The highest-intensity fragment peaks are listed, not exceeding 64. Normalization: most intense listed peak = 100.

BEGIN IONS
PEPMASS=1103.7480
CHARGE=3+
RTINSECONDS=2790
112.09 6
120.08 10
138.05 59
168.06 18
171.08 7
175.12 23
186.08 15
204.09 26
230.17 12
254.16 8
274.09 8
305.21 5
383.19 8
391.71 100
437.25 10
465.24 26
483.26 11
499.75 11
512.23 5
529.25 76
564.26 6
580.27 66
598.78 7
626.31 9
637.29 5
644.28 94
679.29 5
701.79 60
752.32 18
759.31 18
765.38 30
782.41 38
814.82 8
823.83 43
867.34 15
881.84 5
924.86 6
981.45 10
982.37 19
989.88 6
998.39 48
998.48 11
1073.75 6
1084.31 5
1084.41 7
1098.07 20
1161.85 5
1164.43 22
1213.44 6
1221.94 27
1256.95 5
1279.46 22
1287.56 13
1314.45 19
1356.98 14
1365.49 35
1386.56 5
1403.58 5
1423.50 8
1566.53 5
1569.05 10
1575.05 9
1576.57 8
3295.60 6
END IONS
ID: [TMTpro]-C[Carbamidomethyl]N[Deamidated]GDN[Deamidated]DC[Carbamidomethyl]GDFSDEDDC[Carbamidomethyl]ESEPRPPC[Carbamidomethyl]R
Confidence: 99%
Molecular formula: C121[13C]7H190N36[15N]2O57S4; Monoisotopic mass: 3308.2195 Da; Error: +0.8 ppm; Intensity explained: 78%; Bond coverage: 18 of 24; Observed mass: 3308.222 Da
Assigned peaks: imm. R-NH3 112.09 | imm. F 120.08 | y1 175.12 | int. PR 254.16 | whole tag 305.21 | y6-NH3 2+ 383.19 | y6 2+ 391.71 | a1 437.25 | b1 465.24 | y8 2+ 499.75 | y4-NH3 512.23 | y4 529.25 | y9 2+ 564.26 | b2 580.27 | b3 637.29 | y10 2+ 644.28 | y11 2+ 701.79 | b4 752.32 | y12 2+ 759.31 | y6-NH3 765.38 | y6 782.41 | y13-H2O 2+ 814.82 | y13 2+ 823.83 | b5 867.34 | y15 2+ 924.86 | y8-NH3 981.45 | b6 982.37 | y16-NH3 2+ 989.88 | y16 2+ 998.39 | y8 998.48 | y18 2+ 1084.41 | p-NH3 3+ 1098.07 | y19 2+ 1164.43 | y20-NH3 2+ 1213.44 | y20 2+ 1221.94 | y21 2+ 1279.46 | y10 1287.56 | b9 1314.45 | y23 2+ 1365.49

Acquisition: Material from Homo sapiens was analysed. Peptides were produced with trypsin as the protease. Measured on Orbitrap Exploris 480 (HCD).